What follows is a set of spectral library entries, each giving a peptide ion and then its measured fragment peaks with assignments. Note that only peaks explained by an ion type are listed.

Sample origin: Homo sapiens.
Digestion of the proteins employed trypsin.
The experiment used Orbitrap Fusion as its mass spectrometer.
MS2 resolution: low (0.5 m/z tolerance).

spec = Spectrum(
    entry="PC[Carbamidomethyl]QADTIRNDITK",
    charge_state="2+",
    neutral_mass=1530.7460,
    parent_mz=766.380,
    peak_mz=[1171.57, 1146.42, 1075.47, 961.58, 960.69, 841.63, 757.61, 717.95, 693.31, 586.45, 573.16, 572.16, 386.17, 361.34, 258.10, 248.20, 230.19, 147.08, 129.23],
    i=[16.5, 21.2, 33.2, 17.1, 27.1, 16.2, 78.1, 92.5, 24.1, 100.0, 22.0, 44.7, 23.1, 46.2, 30.9, 58.8, 32.2, 42.0, 32.4],
    assignment=["b10", "y10", "y9", "y8 M+1", "y8", "y7-H2O", "p-H2O++", "y12++", "b12++", "b10++", "b5 M+1", "b5", "b3", "y3", "b2", "y2", "a2", "y1", "y1-H2O"]
)
Chance of being right: 0.99